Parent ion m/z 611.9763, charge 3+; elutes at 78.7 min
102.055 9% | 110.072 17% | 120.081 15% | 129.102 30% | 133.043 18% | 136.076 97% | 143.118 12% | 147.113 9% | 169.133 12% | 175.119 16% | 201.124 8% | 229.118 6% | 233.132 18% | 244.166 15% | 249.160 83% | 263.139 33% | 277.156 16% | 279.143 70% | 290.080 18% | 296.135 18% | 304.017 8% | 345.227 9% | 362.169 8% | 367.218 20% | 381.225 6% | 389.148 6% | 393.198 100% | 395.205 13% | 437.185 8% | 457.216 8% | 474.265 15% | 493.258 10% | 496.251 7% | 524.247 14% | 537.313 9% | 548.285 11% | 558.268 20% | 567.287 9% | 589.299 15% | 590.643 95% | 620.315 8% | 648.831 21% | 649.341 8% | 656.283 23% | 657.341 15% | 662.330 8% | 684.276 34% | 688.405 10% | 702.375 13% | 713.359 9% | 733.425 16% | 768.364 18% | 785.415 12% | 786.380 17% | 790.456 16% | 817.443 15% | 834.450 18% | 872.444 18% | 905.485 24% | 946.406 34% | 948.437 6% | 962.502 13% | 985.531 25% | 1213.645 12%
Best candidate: RREDIDISM(ox)LDELGR
ID confidence: 99%
Other candidates: none found
Modified residues: oxidation on M9 | Backbone bonds with an ion: 8 of 14 | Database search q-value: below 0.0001 | Protein match: HrgA protein (hrgA, A0AAI8MQ74) | Location: 256-270 | Residues the ladder does not order: R1-D4, I5-D6, I7-S8, L13-G14
What each peak is:
ion	m/z
imm. E	102.055
y1	175.119
b4 2+	279.143
y3	345.227
b6 2+	393.198
y4	474.265
b8 2+	493.258
b9-NH3 2+	558.268
y5	589.299
precursor-CH4SO 3+	590.643
y6	702.375
b6-NH3	768.364
y7-CH4SO	785.415
y8-CH4SO	872.444
y9-CH4SO	985.531
y11-CH4SO	1213.645

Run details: The biological material was derived from Helicobacter cinaedi CCUG 18818 = ATCC BAA-847. Protease: trypsin. Source instrument: Q Exactive HF.